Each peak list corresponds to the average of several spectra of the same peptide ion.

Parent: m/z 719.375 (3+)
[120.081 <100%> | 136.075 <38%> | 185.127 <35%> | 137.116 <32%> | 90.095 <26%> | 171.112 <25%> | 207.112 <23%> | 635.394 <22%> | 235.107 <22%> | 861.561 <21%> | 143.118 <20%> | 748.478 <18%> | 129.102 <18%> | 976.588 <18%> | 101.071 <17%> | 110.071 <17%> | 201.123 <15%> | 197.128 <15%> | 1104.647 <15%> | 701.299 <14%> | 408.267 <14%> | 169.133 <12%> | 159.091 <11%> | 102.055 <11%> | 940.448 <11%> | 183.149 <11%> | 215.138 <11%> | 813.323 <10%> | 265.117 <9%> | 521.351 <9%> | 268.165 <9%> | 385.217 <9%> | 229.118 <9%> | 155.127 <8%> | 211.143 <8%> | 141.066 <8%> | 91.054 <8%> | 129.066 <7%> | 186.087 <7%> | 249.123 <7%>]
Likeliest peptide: IGGASFEDFQQDLLNLSK[Label:13C(6)15N(2)]R[Label:13C(6)15N(4)]
Conf.: 0.99
Other candidates: none
PTMs: a heavy SILAC label on K18 and a heavy SILAC label on R19; Elemental formula: C82[13C]12H148N20[15N]6O31; Calculated monoisotopic mass: 2155.1029 Da; Explained intensity: 58%; Protein: Glutamate synthase [NADPH] large chain (gltB, P09831); Organism: Escherichia coli; Stretches of unproven order: I1-G2, G3-Q10, S17-K18
Assigned peaks:
y1: 185.13
y3: 408.27
y4: 521.35
y5: 635.39
y6: 748.48
y7: 861.56
y8: 976.59
y9: 1104.65
b2: 171.11
a2: 143.12
int(GA): 129.07
int(GGA): 186.09
int(LS): 201.12
int(SF-CO): 207.11
int(DL): 229.12
int(SF): 235.11
immonium Q: 101.07
immonium E: 102.06
immonium F: 120.08

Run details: This one is from Escherichia coli. Precursor fragmentation: HCD.